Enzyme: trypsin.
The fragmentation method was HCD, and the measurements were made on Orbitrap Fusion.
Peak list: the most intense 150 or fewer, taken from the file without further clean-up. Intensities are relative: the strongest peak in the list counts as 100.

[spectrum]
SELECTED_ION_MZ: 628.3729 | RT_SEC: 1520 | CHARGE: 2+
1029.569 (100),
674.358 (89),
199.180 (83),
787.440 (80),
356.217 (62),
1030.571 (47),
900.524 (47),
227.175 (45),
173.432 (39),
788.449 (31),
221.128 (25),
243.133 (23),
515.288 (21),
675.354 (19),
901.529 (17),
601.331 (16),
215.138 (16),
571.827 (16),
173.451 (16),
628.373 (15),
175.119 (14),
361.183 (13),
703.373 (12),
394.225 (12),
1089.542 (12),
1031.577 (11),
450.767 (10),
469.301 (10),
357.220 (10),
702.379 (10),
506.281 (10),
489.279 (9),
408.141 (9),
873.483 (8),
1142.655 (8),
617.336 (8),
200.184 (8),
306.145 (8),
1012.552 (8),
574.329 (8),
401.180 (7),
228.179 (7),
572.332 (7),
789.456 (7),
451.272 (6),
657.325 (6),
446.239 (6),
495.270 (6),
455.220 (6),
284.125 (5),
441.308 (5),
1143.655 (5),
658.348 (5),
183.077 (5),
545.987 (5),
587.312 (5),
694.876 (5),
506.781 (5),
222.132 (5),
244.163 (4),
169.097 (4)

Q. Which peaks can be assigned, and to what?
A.
175.119  y1 +R
361.183  y3 +GE
489.279  y4 +K
617.336  y5 +Q
674.358  y6 +G
787.440  y7 +L
394.225  y7++
900.524  y8 +I
450.767  y8++
1029.569  y9 +E
515.288  y9++
1142.655  y10 +I
571.827  y10++
227.175  b2 +II
356.217  b3 +E
469.301  b4 +I
657.325  y6-NH3
1012.552  y9-NH3
506.281  y9-H2O++
199.180  a2
441.308  a4
628.373  prec++
215.138  internal IE-CO
243.133  internal IE
200.184  a2 M+1
228.179  b2 M+1
357.220  b3 M+1
451.272  y8++ M+1
506.781  y9-H2O++ M+1
572.332  y10++ M+1
788.449  y7 M+1
789.456  y7 M+2
901.529  y8 M+1
1030.571  y9 M+1
1031.577  y9 M+2
1143.655  y10 M+1

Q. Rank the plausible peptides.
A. IIEILGQKGER
Probability correct: 99%

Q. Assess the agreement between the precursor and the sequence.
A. m/z calculated: 628.3721. Resulting error: +1.3 ppm.

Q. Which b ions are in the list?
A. b2, b3 and b4.

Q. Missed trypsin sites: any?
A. Cleavage was missed after K8, for a total of 1.

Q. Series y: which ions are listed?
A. y1, y3, y4, y5, y6, y7, y8, y9 and y10.